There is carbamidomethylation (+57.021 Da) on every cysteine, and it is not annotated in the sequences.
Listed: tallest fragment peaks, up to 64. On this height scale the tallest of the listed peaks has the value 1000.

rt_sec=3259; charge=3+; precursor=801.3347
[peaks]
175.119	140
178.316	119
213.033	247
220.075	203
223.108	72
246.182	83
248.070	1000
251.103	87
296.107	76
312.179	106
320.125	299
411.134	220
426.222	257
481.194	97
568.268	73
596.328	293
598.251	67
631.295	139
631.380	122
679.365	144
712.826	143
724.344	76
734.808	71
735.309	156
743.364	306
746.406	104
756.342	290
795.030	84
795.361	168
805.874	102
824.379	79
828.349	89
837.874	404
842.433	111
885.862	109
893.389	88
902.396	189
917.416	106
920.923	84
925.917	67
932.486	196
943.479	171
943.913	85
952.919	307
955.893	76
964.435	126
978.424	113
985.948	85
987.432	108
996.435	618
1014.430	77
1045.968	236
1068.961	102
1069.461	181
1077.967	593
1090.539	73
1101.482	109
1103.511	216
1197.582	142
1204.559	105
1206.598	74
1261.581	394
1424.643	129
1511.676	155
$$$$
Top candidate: SCYSTEYSYGTCTVM[+15.9949]GINHR, 99%
Modified residues: oxidation on M15
Molecular formula: C99H148N28O36S3
Theoretical neutral mass: 2400.9773 Da
Matched intensity: 74%
Bonds covered: 17 of 19
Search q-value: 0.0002
From protein: Defensin-6 (DEFA6, Q01524)
Location: 77-96
Observed mass: 2400.982 Da
Explained peaks: 175.119 -> y(1); 220.075 -> a(2); 223.108 -> int. YS-CO; 248.070 -> b(2); 251.103 -> int. YS; 312.179 -> y(2); 411.134 -> b(3); 426.222 -> y(3); 481.194 -> int. YSTE; 596.328 -> y(5); 631.295 -> y(11)^2; 679.365 -> y(6)-CH4SO; 712.826 -> y(12)^2; 724.344 -> y(13)-CH4SO^2; 743.364 -> y(6); 756.342 -> y(13)^2; 805.874 -> y(14)-CH4SO^2; 837.874 -> y(14)^2; 842.433 -> y(7); 893.389 -> y(15)-H2O^2; 902.396 -> y(15)^2; 920.923 -> y(16)-CH4SO^2; 943.479 -> y(8); 943.913 -> y(16)-H2O^2; 952.919 -> y(16)^2; 964.435 -> y(17)-CH4SO^2; 987.432 -> y(17)-H2O^2; 996.435 -> y(17)^2; 1045.968 -> y(18)-CH4SO^2; 1068.961 -> y(18)-H2O^2; 1069.461 -> y(18)-NH3^2; 1077.967 -> y(18)^2; 1103.511 -> y(9); 1197.582 -> y(11)-CH4SO; 1204.559 -> y(10); 1261.581 -> y(11); 1424.643 -> y(12); 1511.676 -> y(13)

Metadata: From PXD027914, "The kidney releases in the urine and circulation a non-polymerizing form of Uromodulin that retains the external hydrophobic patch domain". Origin (species): Homo sapiens. The sample: method: Orbitrap Fusion Lumos, trypsin digest, EThcD. The protease used was trypsin. Fragmentation used: HCD.